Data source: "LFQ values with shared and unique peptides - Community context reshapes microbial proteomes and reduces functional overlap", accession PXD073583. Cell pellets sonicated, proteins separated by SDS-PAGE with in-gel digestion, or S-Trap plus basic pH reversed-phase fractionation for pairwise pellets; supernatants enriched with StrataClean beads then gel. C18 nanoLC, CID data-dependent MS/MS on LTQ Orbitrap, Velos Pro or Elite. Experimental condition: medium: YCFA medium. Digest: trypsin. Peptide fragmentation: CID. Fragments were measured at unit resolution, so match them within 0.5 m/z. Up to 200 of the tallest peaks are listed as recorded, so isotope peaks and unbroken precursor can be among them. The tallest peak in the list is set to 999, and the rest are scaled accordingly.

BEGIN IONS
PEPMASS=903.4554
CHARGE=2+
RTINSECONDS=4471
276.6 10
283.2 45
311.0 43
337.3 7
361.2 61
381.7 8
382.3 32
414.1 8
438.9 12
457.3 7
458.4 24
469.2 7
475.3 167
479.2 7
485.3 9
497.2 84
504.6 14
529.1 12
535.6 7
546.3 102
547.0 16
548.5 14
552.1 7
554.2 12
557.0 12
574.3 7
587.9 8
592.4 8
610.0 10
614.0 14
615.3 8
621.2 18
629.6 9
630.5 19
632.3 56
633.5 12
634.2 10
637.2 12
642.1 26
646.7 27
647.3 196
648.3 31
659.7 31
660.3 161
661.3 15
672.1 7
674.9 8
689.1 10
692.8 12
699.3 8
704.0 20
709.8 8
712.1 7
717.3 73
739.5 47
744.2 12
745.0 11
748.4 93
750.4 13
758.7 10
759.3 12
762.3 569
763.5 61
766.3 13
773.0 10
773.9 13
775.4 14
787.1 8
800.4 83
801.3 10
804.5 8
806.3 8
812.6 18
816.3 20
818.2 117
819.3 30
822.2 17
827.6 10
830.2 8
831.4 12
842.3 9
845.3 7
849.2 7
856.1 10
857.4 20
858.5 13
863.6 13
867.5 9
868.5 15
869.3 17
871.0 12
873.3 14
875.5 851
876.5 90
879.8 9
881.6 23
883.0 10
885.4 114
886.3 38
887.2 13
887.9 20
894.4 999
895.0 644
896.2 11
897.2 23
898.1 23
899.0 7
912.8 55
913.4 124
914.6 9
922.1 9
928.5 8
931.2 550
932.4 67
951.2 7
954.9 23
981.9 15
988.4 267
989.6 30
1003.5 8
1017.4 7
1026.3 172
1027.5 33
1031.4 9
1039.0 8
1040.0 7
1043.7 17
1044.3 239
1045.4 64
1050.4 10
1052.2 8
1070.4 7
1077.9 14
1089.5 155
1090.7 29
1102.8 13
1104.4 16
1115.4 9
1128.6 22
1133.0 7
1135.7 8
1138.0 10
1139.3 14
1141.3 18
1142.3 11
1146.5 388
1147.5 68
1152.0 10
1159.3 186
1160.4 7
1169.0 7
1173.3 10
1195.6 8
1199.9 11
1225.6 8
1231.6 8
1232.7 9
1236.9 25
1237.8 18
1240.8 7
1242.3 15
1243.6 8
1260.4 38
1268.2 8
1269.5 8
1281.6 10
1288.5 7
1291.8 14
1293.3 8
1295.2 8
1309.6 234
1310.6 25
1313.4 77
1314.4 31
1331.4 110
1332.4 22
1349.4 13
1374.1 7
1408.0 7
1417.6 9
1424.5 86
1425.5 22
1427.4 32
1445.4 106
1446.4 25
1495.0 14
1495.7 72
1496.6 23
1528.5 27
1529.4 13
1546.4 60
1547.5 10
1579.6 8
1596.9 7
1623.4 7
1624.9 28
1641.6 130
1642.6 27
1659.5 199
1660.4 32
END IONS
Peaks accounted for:
| m/z | ion |
|---|---|
| 361.2 | y3 |
| 475.3 | y4 |
| 546.3 | y5 |
| 647.3 | y6 |
| 762.3 | y7 |
| 875.5 | y8 |
| 988.4 | y9 |
| 1089.5 | y10 |
| 1146.5 | y11 |
| 1309.6 | y12 |
| 1424.5 | y13 |
| 1495.7 | y14 |
| 748.4 | y14²⁺ |
| 311.0 | b2 |
| 497.2 | b4 |
| 660.3 | b5 |
| 717.3 | b6 |
| 818.2 | b7 |
| 931.2 | b8 |
| 1044.3 | b9 |
| 1159.3 | b10 |
| 1260.4 | b11 |
| 1331.4 | b12 |
| 1445.4 | b13 |
| 1659.5 | b15 |
| 857.4 | y8-H2O |
| 1128.6 | y11-H2O |
| 642.1 | b5-H2O |
| 800.4 | b7-H2O |
| 913.4 | b8-H2O |
| 1026.3 | b9-H2O |
| 1313.4 | b12-H2O |
| 1427.4 | b13-H2O |
| 1528.5 | b14-H2O |
| 1641.6 | b15-H2O |
| 283.2 | a2 |
| 632.3 | a5 |
| 894.4 | parent-H2O²⁺ |
| 648.3 | y6 13C |
| 661.3 | b5 13C |
| 801.3 | b7-H2O 13C |
| 819.3 | b7 13C |
| 858.5 | y8-H2O 13C |
| 876.5 | y8 13C |
| 914.6 | b8-H2O 13C |
| 932.4 | b8 13C |
| 989.6 | y9 13C |
| 1045.4 | b9 13C |
| 1147.5 | y11 13C |
| 1160.4 | b10 13C |
| 1310.6 | y12 13C |
| 1314.4 | b12-H2O 13C |
| 1332.4 | b12 13C |
| 1425.5 | y13 13C |
| 1446.4 | b13 13C |
| 1496.6 | y14 13C |
| 1529.4 | b14-H2O 13C |
| 1660.4 | b15 13C |
Candidate: YFADYGTILDTANTLK - very strong, 99%
Modifications: none
Elemental formula: C83H124N18O27
Calculated monoisotopic mass: 1804.8883 Da
Mass error: +4.4 ppm
Backbone bonds with an ion: 13 of 15
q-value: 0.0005
Source protein: Multiple sugar transport system substrate-binding protein (SAMN02745229_02958, A0A1M6AGV5)
Location: 184-199
Organism: Butyrivibrio fibrisolvens
Neutral mass: 1804.896 Da
Residues the ladder does not order: Y1-F2, T14-L15